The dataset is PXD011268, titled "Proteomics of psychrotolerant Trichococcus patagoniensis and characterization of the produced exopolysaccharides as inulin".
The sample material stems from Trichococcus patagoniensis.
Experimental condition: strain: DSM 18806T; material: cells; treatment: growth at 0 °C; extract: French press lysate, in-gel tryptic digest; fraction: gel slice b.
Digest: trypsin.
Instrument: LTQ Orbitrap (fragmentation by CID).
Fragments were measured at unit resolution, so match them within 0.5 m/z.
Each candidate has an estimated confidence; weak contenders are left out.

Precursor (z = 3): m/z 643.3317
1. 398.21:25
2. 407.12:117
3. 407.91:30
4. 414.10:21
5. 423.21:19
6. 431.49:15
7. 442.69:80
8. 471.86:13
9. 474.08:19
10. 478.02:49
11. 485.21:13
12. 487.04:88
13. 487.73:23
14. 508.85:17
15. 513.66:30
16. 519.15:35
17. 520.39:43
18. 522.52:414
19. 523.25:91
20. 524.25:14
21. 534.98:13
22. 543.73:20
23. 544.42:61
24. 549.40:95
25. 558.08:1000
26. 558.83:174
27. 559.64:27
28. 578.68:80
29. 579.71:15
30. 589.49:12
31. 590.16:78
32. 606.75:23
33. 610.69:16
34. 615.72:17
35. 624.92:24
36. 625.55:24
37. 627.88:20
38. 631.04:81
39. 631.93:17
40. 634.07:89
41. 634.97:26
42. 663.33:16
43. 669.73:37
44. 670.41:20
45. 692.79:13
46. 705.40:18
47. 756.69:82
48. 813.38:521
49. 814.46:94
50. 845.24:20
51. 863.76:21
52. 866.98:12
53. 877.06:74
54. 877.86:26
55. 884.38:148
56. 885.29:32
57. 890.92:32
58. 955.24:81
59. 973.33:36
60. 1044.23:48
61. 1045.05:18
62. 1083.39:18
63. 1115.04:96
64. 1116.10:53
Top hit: AHAPAAAPSAQAAPNGEIQR
Confidence: 99%
Formula: C81H130N28O27
Precursor error: +3.8 ppm
Share of listed intensity explained: 63%
Cleavages seen: 8 of 19
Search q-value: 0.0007
Protein match: DNA-directed DNA polymerase (C8U37_11627, A0A2T5IFR8)
Observed mass: 1926.973 Da
Order not shown by the fragments: A1-A6, P8-A10, N15-E17, I18-R20
Marked peaks: 407.12: y7(2+) | 884.38: y8 | 442.69: y8(2+) | 955.24: y9 | 669.73: y13(2+) | 519.15: b6 | 590.16: b7 | 845.24: b10 | 973.33: b11 | 487.04: b11(2+) | 522.52: b12(2+) | 558.08: b13(2+) | 606.75: b14(2+) | 756.69: b17(2+) | 549.40: b13-H2O(2+) | 813.38: y7 or b18(2+) | 885.29: y8 13C